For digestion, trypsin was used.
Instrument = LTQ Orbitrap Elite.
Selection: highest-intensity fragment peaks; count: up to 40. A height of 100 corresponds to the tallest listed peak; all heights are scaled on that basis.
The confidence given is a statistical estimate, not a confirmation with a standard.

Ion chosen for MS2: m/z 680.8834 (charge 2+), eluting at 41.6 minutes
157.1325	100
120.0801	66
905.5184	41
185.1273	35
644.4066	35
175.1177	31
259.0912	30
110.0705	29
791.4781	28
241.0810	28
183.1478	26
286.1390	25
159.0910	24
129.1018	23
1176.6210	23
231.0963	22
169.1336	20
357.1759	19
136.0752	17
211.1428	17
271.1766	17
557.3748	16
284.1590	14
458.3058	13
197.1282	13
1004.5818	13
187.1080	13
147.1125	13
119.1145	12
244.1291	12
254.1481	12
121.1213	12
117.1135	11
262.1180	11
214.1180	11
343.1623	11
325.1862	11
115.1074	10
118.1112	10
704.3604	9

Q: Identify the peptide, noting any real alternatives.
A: ALGDVNFSVGILR
ID confidence: very high, 99%

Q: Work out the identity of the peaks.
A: {"imm(F)": 120.0801, "a2": 157.1325, "y1": 175.1177, "b2": 185.1273, "internal-SV": 187.1080, "internal-VN": 214.1180, "internal-SVG": 244.1291, "internal-NF": 262.1180, "y2-NH3": 271.1766, "internal-LGD": 286.1390, "b4": 357.1759, "y4": 458.3058, "y5": 557.3748, "y6": 644.4066, "y7": 791.4781, "y8": 905.5184, "y9": 1004.5818, "y11": 1176.6210}

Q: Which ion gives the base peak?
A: The peak at m/z 157.1325 is a2: the first 2 residues (AL), charge 1+, minus CO.

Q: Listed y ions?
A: y1, y4, y5, y6, y7, y8, y9 and y11.

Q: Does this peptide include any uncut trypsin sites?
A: Count: 0.

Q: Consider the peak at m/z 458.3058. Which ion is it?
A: Assignment for m/z 458.3058: y4, i.e. the last 4 residues (GILR), charge 1+.